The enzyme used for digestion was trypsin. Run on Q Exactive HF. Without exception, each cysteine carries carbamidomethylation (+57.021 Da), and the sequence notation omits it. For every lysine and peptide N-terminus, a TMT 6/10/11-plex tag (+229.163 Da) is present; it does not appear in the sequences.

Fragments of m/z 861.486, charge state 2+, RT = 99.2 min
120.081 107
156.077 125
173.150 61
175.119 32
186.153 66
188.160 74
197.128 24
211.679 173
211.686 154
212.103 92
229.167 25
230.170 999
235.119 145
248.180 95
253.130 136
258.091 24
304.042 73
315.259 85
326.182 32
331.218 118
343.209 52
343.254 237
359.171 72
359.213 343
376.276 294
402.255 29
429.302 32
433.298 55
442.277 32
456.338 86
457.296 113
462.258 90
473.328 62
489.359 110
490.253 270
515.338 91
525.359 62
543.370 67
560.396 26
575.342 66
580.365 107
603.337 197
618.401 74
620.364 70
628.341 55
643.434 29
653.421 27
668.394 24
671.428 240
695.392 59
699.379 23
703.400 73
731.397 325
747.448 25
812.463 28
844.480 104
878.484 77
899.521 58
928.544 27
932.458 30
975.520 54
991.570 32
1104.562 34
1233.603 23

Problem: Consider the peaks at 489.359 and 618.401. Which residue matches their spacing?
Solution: Gap: 129.042 | Match: glutamate (E) | Residue mass: 129.043

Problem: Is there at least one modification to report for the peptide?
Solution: None to report.

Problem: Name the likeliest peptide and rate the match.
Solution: EMLQIMEEIK (prob. 99%)

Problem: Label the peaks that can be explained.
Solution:
mz,ion
376.276,y1
489.359,y2
618.401,y3
747.448,y4
878.484,y5
991.570,y6
359.213,b1
490.253,b2
603.337,b3
731.397,b4
844.480,b5
975.520,b6
1104.562,b7
1233.603,b8
331.218,a1
462.258,a2
575.342,a3
703.400,a4
230.170,intact tag
Probably mixed in: LNPNFLVDFGK (2+, m/z 861.50): y2 433.298, b2 457.296, y3 580.365, b4 668.394, y4 695.392, b6 928.544